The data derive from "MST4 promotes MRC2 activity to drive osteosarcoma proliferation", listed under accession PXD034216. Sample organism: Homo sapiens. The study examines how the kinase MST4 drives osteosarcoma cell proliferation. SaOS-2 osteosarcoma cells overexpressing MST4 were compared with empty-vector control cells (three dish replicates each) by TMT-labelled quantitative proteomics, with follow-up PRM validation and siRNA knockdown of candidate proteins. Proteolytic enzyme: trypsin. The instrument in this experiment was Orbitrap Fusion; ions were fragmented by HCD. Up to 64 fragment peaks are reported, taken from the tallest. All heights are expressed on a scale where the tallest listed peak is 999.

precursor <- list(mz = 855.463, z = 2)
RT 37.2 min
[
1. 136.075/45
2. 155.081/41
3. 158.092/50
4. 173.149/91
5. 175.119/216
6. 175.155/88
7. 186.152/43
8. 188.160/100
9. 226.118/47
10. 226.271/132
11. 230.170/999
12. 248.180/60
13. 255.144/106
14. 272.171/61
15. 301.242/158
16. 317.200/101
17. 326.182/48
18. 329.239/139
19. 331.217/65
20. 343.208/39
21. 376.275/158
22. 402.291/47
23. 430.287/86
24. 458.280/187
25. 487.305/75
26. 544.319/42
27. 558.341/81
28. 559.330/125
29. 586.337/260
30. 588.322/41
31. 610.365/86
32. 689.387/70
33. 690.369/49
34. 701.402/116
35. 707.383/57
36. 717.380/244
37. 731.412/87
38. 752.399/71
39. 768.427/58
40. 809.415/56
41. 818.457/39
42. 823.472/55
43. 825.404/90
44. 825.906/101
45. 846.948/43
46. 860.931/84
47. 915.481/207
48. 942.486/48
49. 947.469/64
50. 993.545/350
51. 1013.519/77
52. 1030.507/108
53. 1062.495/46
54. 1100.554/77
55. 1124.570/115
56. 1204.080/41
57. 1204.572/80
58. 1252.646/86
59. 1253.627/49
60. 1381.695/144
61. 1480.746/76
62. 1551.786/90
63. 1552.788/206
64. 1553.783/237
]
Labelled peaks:
175.119 y1 +R
272.171 y2 +P
343.208 y3 +A
610.365 y6 +PGL
768.427 y8 +AS
993.545 y10 +PQ
1124.570 y11 +M
1252.646 y12 +Q
1381.695 y13 +E
329.239 b1 +(+229.16)-V
458.280 b2 +E
586.337 b3 +Q
717.380 b4 +M
942.486 b6 +PQ
1013.519 b7 +A
1100.554 b8 +S
158.092 y1-NH3
255.144 y2-NH3
326.182 y3-NH3
301.242 a1
430.287 a2
558.341 a3
689.387 a4
846.948 precursor-NH3^2
230.170 whole tag
Call: (+229.16)-VEQMPQASPGLAPR (99%)
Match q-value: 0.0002; Measured neutral mass: 1708.911 Da; Order not shown by the fragments: P5-Q6, P9-L11